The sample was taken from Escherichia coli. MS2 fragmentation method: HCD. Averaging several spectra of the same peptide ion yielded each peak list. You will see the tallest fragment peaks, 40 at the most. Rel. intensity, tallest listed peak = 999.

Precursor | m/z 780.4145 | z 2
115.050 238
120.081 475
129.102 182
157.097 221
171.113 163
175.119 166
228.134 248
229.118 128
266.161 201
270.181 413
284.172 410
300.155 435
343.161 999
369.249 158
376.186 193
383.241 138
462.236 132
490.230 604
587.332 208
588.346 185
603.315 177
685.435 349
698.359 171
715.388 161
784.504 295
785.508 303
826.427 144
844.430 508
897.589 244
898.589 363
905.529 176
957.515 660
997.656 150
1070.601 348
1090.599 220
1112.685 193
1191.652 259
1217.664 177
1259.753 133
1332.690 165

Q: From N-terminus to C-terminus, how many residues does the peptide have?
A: It contains 13 residues.

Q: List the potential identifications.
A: (+43.01)-ALDFLLEQGFVHK
Estimated confidence: 0.99

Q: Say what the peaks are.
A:
284.172  y2
383.241  y3
587.332  y5
715.388  y6
844.430  y7
957.515  y8
1070.601  y9
1217.664  y10
1332.690  y11
115.050  b1
228.134  b2
343.161  b3
490.230  b4
603.315  b5
129.102  y1-18
266.161  y2-18
826.427  y7-18
462.236  a4
229.118  internal LD
376.186  internal LDF
120.081  imm F

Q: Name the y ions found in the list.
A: y2, y3, y5, y6, y7, y8, y9, y10 and y11.

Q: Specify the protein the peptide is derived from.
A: Zinc uptake regulation protein (zur, P0AC51), residues 66 to 78.

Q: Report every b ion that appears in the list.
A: b1, b2, b3, b4 and b5.